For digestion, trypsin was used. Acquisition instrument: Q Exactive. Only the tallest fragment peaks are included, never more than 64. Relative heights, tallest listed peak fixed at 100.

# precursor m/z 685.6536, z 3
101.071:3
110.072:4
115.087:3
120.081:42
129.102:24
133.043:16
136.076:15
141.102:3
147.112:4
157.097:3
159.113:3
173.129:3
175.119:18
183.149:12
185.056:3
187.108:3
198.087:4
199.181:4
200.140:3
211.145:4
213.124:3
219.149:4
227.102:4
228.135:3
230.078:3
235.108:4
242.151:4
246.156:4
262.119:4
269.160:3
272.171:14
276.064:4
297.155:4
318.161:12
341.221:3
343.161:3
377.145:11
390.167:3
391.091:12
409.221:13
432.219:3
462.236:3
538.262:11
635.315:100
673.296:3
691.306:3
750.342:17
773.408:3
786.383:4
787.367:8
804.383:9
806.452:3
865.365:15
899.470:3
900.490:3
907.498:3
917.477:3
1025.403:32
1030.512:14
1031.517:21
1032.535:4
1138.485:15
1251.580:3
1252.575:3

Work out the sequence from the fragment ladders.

From precursor m/z 685.6536 and charge 3+, the neutral mass comes to 2053.939 Da.

Stepping through the y ions from the C-terminus, beginning from water plus a proton (19.018):
y1 175.119: +156.101 = R
y2 246.156: +71.037 = A
y3 409.221: +163.065 = Y
y4 538.262: +129.041 = E
y5 635.315: +97.053 = P
y6 750.342: +115.027 = D
y7 865.365: +115.023 = D
y8 1025.403: +160.038 = C(+57.02)
y9 1138.485: +113.082 = L/I
y10 1251.580: +113.095 = L/I
Step from the final y ion to the whole peptide (MH+): 803.37 = an unresolved gap

b-ion ladder, read starting at the N-terminus, from a single proton (1.007):
b(n) 462.236: +461.229 = an unresolved gap
b(n) 691.306: +229.070 = a gap that may be D + N (this step gives no order)
b(n) 804.383: +113.077 = L/I
b(n) 917.477: +113.094 = L/I

These steps get as far as [461.229 Da][229.070 Da]LLLC[Carbamidomethyl]DDPEYAR, leaving the gaps open. Leu and Ile weigh the same, so both are written L.

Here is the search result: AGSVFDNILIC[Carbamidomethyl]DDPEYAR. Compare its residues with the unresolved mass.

461.229: AGSVF, 461.227 by calculation
229.070: DN, 229.070 by calculation
Its calculated mass is 2053.942 Da, and the precursor gives 2053.939.

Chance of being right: 99%
Peaks accounted for: y5 = 635.32; immonium F = 120.08; y8 = 1025.40; y1 = 175.12; y6 = 750.34; immonium C(cam) = 133.04; y9 = 1138.49; immonium Y = 136.08; y7 = 865.37; y3 = 409.22; int(C[Carbamidomethyl]DD) = 391.09; y5++ = 318.16; int(FDN) = 377.15; y4 = 538.26; b8 = 804.38; b8-NH3 = 787.37; int(PE) = 227.10; b3-H2O = 198.09; b8-H2O = 786.38; int(YA) = 235.11; int(C[Carbamidomethyl]D) = 276.06; b4-H2O = 297.16; y2 = 246.16; b9 = 917.48; int(NI-CO) = 200.14; int(SV-CO) = 159.11; y10 isotope = 1252.58; b9-H2O = 899.47; int(DN) = 230.08; int(NIL) = 341.22; b5 = 462.24; a2 = 101.07; b7-H2O = 673.30; int(PEY) = 390.17; int(NI) = 228.14; y10 = 1251.58; int(DNI) = 343.16; int(SV) = 187.11; b7 = 691.31